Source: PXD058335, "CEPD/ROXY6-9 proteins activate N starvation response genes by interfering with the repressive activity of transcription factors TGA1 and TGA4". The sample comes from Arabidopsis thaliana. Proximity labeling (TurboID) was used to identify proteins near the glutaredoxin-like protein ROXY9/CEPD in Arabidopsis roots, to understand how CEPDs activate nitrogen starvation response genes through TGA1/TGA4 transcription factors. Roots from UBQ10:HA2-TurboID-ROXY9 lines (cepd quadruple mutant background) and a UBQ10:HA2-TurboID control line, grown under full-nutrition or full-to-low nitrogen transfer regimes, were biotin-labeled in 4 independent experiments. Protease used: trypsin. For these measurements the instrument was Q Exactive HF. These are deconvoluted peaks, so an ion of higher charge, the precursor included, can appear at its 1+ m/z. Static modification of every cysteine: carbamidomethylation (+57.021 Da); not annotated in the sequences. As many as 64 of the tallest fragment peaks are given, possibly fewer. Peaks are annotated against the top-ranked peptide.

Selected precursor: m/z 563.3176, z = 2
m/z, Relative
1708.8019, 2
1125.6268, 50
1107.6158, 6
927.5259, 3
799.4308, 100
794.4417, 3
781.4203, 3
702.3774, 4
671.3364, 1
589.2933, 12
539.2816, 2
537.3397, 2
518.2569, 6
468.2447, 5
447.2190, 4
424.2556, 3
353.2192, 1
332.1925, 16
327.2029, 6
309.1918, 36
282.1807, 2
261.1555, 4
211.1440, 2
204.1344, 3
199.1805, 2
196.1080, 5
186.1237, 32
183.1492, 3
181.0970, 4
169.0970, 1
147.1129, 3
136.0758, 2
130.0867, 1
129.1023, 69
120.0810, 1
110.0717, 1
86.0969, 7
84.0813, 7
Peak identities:
m/z 147.1129: y1
m/z 204.1344: y2
m/z 261.1555: y3
m/z 332.1925: y4
m/z 447.2190: y5
m/z 518.2569: y6
m/z 589.2933: y7
m/z 702.3774: y8
m/z 799.4308: y9
m/z 927.5259: y10
m/z 327.2029: b3
m/z 424.2556: b4
m/z 537.3397: b5
m/z 794.4417: b8
m/z 129.1023: y1-H2O
m/z 130.0867: y1-NH3
m/z 186.1237: y2-H2O
m/z 781.4203: y9-H2O
m/z 181.0970: b2-H2O
m/z 309.1918: b3-H2O
m/z 1125.6268: precursor
m/z 183.1492: internal PI-CO
m/z 211.1440: internal PI
m/z 282.1807: internal PIA
m/z 353.2192: internal PIAA
m/z 468.2447: internal PIAAD
m/z 539.2816: internal PIAADA
m/z 84.0813: Imm-K-NH3
m/z 86.0969: Imm-L/I
Proposed peptides:
1. (fo)-LGKPIAADAGGK: 0.85
Mods: formylation on the N-terminus
Chemical formula: C49H84N14O16
Error: +1.5 ppm
Neutral mass: 1124.621 Da
Order taken from the database: L1-G2